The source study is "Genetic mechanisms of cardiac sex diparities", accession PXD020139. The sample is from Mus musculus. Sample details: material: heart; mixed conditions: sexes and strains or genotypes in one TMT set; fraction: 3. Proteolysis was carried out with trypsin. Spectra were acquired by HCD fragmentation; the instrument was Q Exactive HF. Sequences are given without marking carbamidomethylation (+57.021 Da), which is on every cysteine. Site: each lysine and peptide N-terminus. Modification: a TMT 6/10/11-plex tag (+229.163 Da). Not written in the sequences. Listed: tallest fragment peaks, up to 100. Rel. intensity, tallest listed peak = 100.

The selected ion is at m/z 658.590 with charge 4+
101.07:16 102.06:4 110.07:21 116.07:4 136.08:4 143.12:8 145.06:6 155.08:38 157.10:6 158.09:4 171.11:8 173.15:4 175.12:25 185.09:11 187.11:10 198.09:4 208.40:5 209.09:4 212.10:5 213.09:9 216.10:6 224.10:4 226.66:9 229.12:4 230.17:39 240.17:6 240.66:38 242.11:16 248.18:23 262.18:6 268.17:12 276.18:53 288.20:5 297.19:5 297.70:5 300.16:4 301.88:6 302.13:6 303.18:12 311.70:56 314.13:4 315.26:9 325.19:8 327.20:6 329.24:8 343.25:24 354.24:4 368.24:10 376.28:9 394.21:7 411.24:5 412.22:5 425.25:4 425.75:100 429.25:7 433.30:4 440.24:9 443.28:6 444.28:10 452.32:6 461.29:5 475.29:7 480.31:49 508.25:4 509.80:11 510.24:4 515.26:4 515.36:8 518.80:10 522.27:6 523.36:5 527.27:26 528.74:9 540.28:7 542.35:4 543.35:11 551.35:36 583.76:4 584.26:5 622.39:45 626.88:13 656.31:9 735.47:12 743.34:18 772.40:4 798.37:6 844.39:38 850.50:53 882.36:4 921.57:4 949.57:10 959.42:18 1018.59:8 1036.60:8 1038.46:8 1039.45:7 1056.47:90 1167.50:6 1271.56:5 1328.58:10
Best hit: LHAALDVSPGLGSQPDTSESHQR
How sure: 0.99
Mods: only the fixed ones
Share of listed intensity explained: 83%
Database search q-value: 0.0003
From protein: Coiled-coil domain-containing protein 141 (Ccdc141, E9Q8Q6)
Taxon: Mus musculus
Fragment matches: immonium Q at 101.07, immonium E at 102.06, immonium H at 110.07, internal GL-CO at 143.12, internal GS at 145.06, internal PG at 155.08, internal SP-CO at 157.10, y1-NH3 at 158.09, internal GL at 171.11, y1 at 175.12, internal SP at 185.09, internal VS at 187.11, internal SQ-H2O at 198.09, internal PD at 213.09, internal SQ at 216.10, internal SPG-H2O at 224.10, internal LD at 229.12, whole tag at 230.17, b2++ at 240.66, internal SPG at 242.11, internal PGL at 268.17, b3++ at 276.18, internal ALD at 300.16, internal DVS at 302.13, y2 at 303.18, b4++ at 311.70, internal PDT at 314.13, a1 at 315.26, internal PGLG at 325.19, b1 at 343.25, b5++ at 368.24, internal PGLGS at 412.22, b6++ at 425.75, y3 at 440.24, a2 at 452.32, b7++ at 475.29, b2 at 480.31, b8-H2O++ at 509.80, y4-NH3 at 510.24, b8++ at 518.80, a3 at 523.36, y4 at 527.27, y9++ at 528.74, internal PGLGSQ at 540.28, b3 at 551.35, y10-H2O++ at 583.76, y10-NH3++ at 584.26, b4 at 622.39, y5 at 656.31, b5 at 735.47, y6 at 743.34, y15++ at 798.37, y7 at 844.39, b6 at 850.50, a7 at 921.57, b7 at 949.57, y8 at 959.42, b8-H2O at 1018.59, b8 at 1036.60, y9-H2O at 1038.46, y9-NH3 at 1039.45, y9 at 1056.47, y10-NH3 at 1167.50, y11 at 1271.56, y12 at 1328.58